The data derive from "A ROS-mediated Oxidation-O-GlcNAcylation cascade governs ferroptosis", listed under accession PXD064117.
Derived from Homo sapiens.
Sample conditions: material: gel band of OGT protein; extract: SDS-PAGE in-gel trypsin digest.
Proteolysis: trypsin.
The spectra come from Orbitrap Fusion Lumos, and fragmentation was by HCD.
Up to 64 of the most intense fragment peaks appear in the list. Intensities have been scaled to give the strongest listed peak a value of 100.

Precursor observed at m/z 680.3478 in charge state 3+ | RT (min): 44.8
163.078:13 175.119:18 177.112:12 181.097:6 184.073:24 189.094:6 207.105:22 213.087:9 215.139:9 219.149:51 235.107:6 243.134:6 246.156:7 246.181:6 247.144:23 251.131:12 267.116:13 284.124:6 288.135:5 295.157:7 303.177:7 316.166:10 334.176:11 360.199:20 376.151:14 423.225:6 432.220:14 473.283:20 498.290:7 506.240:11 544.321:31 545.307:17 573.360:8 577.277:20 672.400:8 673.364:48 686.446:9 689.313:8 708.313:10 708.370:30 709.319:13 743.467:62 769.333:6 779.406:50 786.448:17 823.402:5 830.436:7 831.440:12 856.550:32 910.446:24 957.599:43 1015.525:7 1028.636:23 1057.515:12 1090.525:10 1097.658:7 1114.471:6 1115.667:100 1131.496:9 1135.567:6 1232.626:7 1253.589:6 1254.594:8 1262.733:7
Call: LGLTMQYPEGYLEALANR (99%)
Chemical formula: C91H143N23O28S
Monoisotopic mass: 2038.0194 Da
Intensity explained: 18%
Cleavages seen: 9 of 17
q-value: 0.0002
Protein: E3 ubiquitin-protein ligase UHRF1 (UHRF1, Q96T88)
Observed mass: 2038.022 Da
Ions assigned:
673.364 → y6
544.321 → y5
473.283 → y4
360.199 → y3
175.119 → y1
786.448 → y7
1090.525 → b10
1254.594 → b11 isotope
1232.626 → y11
1253.589 → b11
1135.567 → y10
Apparently also in the isolation window: GPDPDSLSSQFMAYIEQR/3 at m/z 680.98, with y2 303.177, y3 432.220, y4 545.307, y5 708.370, b8 769.333, y6 779.406, y7 910.446, y8 1057.515, b11 1131.496